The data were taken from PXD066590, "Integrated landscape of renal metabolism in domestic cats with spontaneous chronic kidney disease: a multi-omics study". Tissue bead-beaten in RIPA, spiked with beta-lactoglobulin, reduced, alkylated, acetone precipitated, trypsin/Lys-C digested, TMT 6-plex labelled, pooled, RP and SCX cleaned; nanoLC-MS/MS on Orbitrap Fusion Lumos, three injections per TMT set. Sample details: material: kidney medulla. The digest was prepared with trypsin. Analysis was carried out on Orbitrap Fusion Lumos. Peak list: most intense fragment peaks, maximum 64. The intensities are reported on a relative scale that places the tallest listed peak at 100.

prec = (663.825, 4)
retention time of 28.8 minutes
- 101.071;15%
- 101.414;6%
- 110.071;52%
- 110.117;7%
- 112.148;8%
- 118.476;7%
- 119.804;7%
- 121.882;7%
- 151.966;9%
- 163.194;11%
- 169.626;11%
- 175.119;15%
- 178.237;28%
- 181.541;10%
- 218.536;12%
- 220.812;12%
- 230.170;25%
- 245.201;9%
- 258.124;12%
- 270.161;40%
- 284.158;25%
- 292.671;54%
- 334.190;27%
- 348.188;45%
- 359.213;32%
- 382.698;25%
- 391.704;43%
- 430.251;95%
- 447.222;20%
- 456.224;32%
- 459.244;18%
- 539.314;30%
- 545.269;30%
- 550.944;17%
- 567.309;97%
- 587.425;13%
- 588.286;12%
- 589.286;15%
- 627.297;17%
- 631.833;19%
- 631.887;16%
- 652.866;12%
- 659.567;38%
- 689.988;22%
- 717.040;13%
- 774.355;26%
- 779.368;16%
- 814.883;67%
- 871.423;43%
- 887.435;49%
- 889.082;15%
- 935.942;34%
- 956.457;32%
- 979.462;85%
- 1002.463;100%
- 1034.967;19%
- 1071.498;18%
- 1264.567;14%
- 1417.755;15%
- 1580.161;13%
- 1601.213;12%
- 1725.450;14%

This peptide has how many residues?
It has 20 residues.

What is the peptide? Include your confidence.
(+229.16)-EAHQSEIAHRFN(+0.98)DLGEEHFR
Conf.: 98%
Alternatives: -

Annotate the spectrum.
{"y8": 1002.46, "b3": 567.31, "b2": 430.25, "y16++": 979.46, "y13++": 814.88, "imm(H)": 110.07, "y7": 887.44, "b4++": 348.19, "b5++": 391.70, "y14++": 871.42, "precursor-NH3++++": 659.57, "y15++": 935.94, "b6++": 456.22, "b1": 359.21, "a3": 539.31, "y6": 774.36, "b5-H2O++": 382.70, "b3++": 284.16, "intact tag": 230.17, "b6-H2O++": 447.22, "y3": 459.24, "b12+++": 550.94, "y12++": 779.37, "y1": 175.12, "b13+++": 589.29, "imm(Q)": 101.07, "y10": 1264.57, "y4": 588.29}